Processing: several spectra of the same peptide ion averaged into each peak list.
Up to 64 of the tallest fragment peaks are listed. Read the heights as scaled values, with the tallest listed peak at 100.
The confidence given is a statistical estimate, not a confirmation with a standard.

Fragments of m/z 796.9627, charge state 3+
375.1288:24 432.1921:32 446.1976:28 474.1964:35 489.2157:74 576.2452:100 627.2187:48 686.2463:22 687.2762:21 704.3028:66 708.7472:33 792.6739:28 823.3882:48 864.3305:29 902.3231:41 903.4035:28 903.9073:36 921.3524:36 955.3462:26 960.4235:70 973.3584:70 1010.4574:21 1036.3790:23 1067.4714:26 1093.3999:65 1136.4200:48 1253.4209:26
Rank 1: FGYC(cam)GTTDAYC(cam)GDGC(cam)QSGPC(cam)R, near certain, 99%
Elemental formula: C95H137N29O36S4; Share of listed intensity explained: 69%; Bonds covered: 12 of 20; Source protein: Endochitinase A (CHIA, P29022); Order not shown by the fragments: F1-T6, T7-D8, P19-R21
Annotation: 432.1921 -> y3; 489.2157 -> y4; 576.2452 -> y5; 627.2187 -> y11²⁺; 686.2463 -> b6; 687.2762 -> y6-NH3; 704.3028 -> y6; 708.7472 -> y12²⁺; 864.3305 -> y7; 902.3231 -> b8; 921.3524 -> y8; 955.3462 -> b9-H2O; 973.3584 -> b9; 1036.3790 -> y9; 1093.3999 -> y10; 1136.4200 -> b10; 1253.4209 -> y11

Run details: The biological source of the sample is Zea mays. Fragmentation: CID.